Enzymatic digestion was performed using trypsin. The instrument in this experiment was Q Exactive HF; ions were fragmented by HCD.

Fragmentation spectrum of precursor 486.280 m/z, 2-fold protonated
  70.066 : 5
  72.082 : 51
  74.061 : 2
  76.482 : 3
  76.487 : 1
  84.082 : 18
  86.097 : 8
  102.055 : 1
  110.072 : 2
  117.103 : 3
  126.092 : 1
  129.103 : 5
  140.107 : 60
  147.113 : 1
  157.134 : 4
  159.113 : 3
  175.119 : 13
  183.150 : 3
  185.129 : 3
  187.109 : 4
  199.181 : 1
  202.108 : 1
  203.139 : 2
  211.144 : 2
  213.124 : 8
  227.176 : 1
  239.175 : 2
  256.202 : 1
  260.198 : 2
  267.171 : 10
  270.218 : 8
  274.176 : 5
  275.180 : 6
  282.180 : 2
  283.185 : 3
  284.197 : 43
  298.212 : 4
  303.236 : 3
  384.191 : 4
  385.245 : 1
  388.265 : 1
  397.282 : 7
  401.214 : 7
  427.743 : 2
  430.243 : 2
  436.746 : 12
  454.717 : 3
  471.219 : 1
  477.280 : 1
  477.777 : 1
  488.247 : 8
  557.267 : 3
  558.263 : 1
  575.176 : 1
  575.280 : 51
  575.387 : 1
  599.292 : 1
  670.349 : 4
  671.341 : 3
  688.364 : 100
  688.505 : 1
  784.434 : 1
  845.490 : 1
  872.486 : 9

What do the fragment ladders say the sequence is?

The precursor ion at m/z 486.280 carries charge 2+, so its neutral mass is 970.545 Da.

y series, C-terminal end first, starting from the mass of water plus a proton (19.018):
y1 175.119: +156.101 = R
y3 401.214: +226.095 = perhaps E + P (order unknown)
y4 488.247: +87.033 = S
y5 575.280: +87.033 = S
y6 688.364: +113.084 = L/I
y ion 872.486: +184.122 = perhaps A + L/I (order unknown)
From the last y ion to the whole peptide (MH+): 99.07 = V

b ladder (N-terminus first), start = proton (1.007):
b ion 284.197: +283.190 = an open gap
b ion 397.282: +113.085 = L/I

These singly charged ions give only part of the sequence: V(184.122 Da)LSS(226.095 Da)R. I and L are not distinguished.

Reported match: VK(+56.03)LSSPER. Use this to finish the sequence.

184.122 = K(+56.03) (calculated 184.121)
226.095 = PE (calculated 226.095)
Whole peptide: calculated 970.545 Da, measured 970.545.

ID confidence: 90%
Explained peaks: {"imm. P": 70.066, "imm. V": 72.082, "imm. L/I": 86.097, "imm. E": 102.055, "y1+": 175.119, "a2+": 256.202, "b2-NH3+": 267.171, "int(K(+56.03)L-CO)": 270.218, "b2+": 284.197, "int(K(+56.03)L)": 298.212, "y3-NH3+": 384.191, "int(K(+56.03)LS)": 385.245, "b3+": 397.282, "y3+": 401.214, "y7-H2O++": 427.743, "y7++": 436.746, "y4-NH3+": 471.219, "precursor-H2O++": 477.280, "precursor-H2O++ isotope": 477.777, "y4+": 488.247, "y5-H2O+": 557.267, "y5+": 575.280, "y6-H2O+": 670.349, "y6-NH3+": 671.341, "y6+": 688.364, "y7+": 872.486}